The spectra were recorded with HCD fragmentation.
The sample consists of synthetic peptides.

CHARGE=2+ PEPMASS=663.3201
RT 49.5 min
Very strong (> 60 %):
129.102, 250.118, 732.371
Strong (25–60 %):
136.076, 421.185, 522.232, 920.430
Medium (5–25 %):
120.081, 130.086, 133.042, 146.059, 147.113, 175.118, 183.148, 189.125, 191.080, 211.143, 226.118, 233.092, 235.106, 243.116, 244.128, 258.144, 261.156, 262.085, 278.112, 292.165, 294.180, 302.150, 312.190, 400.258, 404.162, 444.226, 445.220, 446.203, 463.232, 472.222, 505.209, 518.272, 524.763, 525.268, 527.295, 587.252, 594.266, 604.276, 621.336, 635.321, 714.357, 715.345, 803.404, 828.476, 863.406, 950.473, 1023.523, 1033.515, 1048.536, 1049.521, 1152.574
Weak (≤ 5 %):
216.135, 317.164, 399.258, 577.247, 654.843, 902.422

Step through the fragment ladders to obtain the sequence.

A precursor at m/z 663.3201 with charge 2+ means a neutral mass of 1324.626 Da.

Beginning at water plus a proton (19.018), read the y ions from the C-terminus:
y1 147.113: +128.095 = K
y2 261.156: +114.043 = N
y3 421.185: +160.029 = C(+57.02)
y4 522.232: +101.047 = T
y5 635.321: +113.089 = L/I
y6 732.371: +97.050 = P
y7 863.406: +131.035 = M
y8 920.430: +57.024 = G
y9 1048.536: +128.106 = K
Last y ion to MH+: 277.10 = tentatively N + Y, order unknown

b ladder as read from the N-terminus, with a proton (1.007) as the base:
b2 278.112: +277.105 = tentatively N + Y, order unknown
b4 463.232: +185.120 = tentatively G + K, order unknown
b5 594.266: +131.034 = M

Result: (277.105 Da)KGMPLTC[Carbamidomethyl]NK, incomplete where a mass is shown. L is written for L/I.

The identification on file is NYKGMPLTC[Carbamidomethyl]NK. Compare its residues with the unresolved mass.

277.105: NY, 277.106 by calculation
Calculated mass 1324.627 Da; observed 1324.626 Da.

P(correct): 99%
Peak annotations:
y1-H2O: 129.102
y1-NH3: 130.086
imm C(cam): 133.042
imm Y: 136.076
y1: 147.113
internal-PL-CO: 183.148
internal-PL: 211.143
y2-NH3: 244.128
a2: 250.118
y2: 261.156
internal-TC[Carbamidomethyl]: 262.085
b2: 278.112
internal-YK: 292.165
internal-PLT-H2O: 294.180
internal-PLT: 312.190
internal-KGM: 317.164
y3-NH3: 404.162
y3: 421.185
b8-H2O^2+: 444.226
b4-H2O: 445.220
b4-NH3: 446.203
b4: 463.232
internal-PLTC[Carbamidomethyl]: 472.222
y4-NH3: 505.209
y4: 522.232
y9^2+: 524.763
y9^2+ isotope: 525.268
b5-NH3: 577.247
b5: 594.266
y5: 635.321
y6-H2O: 714.357
y6-NH3: 715.345
y6: 732.371
y7: 863.406
y8-H2O: 902.422
y8: 920.430
y9: 1048.536